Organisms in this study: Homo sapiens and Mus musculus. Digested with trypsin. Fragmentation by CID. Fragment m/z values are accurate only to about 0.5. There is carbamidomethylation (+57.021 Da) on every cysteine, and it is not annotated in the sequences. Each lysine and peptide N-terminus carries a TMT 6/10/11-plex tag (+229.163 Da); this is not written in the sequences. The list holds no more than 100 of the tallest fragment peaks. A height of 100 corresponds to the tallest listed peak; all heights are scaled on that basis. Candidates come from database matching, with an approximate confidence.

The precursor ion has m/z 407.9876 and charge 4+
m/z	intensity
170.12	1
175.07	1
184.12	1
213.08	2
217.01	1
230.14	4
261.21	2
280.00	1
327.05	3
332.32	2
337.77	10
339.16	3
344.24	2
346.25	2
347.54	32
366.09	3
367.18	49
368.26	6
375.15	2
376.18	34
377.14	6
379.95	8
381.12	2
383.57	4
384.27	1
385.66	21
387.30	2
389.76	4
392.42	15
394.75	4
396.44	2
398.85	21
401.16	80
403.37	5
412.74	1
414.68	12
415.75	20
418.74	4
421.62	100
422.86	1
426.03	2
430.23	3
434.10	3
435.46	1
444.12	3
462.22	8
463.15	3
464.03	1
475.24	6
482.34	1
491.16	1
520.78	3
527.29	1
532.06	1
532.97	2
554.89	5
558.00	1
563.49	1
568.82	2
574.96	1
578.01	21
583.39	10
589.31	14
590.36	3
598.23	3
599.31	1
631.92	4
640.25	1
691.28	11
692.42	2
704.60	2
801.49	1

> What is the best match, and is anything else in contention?
HPGGLHPDNVK [firm]

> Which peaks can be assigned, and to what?
a1 = 339.16 | b8^3 = 347.54 | b1 = 367.18 | b1 M+1 = 368.26 | y1 = 376.18 | y1 M+1 = 377.14 | b9^3 = 385.66 | y5^2 = 401.16 | b6^2 = 414.68 | y10^3 = 421.62 | y2 = 475.24 | b8^2 = 520.78 | y8^2 = 554.89 | b9^2 = 578.01 | y9^2 = 583.39 | y3 = 589.31 | y3 M+1 = 590.36 | y10^2 = 631.92 | b5 = 691.28 | b5 M+1 = 692.42

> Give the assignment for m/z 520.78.
m/z: 520.78 | Ion: b8^2 | Description: the first 8 residues (HPGGLHPD), charge 2+

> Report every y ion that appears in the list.
y1, y2, y3, y5, y8, y9 and y10.